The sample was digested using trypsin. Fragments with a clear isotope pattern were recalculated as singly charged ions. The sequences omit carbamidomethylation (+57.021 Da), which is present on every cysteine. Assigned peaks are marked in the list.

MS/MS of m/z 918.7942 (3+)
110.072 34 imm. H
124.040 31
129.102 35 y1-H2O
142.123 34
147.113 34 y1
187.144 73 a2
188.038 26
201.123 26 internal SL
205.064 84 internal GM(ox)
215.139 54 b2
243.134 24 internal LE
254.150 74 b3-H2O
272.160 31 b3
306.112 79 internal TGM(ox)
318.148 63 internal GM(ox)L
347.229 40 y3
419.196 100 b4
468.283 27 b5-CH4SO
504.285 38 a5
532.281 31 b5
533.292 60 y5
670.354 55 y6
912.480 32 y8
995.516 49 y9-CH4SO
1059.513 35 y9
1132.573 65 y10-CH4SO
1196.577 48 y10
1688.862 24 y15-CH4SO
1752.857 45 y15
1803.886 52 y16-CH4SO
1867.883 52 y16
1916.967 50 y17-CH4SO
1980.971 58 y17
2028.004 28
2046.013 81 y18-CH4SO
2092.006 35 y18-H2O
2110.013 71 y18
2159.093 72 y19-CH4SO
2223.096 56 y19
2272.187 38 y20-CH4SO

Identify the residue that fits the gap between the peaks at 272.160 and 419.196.
The gap equals 147.036 and corresponds to methionine (M) with oxidation, which has a residue mass of 147.035.

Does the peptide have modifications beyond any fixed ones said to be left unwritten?
Yes. Present: oxidation on M4 and oxidation on M16.

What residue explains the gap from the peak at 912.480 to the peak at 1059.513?
The difference is 147.033, which corresponds to methionine (M) with oxidation, residue mass 147.035.

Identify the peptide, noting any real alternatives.
ITGM(ox)LLEIDNSELLHM(ox)LEHGESLK
Reliability: high, 99%

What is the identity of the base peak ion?
The ion observed at m/z 419.196 is b4. It represents the first 4 residues (ITGM), charge 1+.